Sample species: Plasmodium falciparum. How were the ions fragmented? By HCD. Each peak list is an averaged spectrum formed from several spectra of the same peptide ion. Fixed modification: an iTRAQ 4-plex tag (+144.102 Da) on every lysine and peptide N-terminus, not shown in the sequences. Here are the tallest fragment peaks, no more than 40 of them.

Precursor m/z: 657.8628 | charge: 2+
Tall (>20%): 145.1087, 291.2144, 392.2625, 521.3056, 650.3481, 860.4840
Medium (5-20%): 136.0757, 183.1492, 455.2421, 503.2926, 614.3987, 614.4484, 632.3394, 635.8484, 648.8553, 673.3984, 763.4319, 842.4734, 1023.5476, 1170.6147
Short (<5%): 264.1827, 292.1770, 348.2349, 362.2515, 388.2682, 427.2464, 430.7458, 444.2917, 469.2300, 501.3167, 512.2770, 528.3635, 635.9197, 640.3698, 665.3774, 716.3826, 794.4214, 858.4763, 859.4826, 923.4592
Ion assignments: 291.2144 [y1 +K], 392.2625 [y2 +T], 521.3056 [y3 +E], 650.3481 [y4 +E], 763.4319 [y5 +I], 860.4840 [y6 +P], 430.7458 [y6++], 1023.5476 [y7 +Y], 512.2770 [y7++], 292.1770 [b1 +F], 455.2421 [b2 +Y], 665.3774 [b4 +PI], 794.4214 [b5 +E], 923.4592 [b6 +E], 503.2926 [y3-H2O], 632.3394 [y4-H2O], 842.4734 [y6-H2O], 264.1827 [a1], 427.2464 [a2], 648.8553 [prec-H2O++], 469.2300 [internal PIEE], 136.0757 [Y immonium], 145.1087 [cleaved tag]
Proposed peptide: FYPIEETK (prob. 99%)
Calculated mass: 1313.7111 Da
Explained intensity: 83%
Order not shown by the fragments: none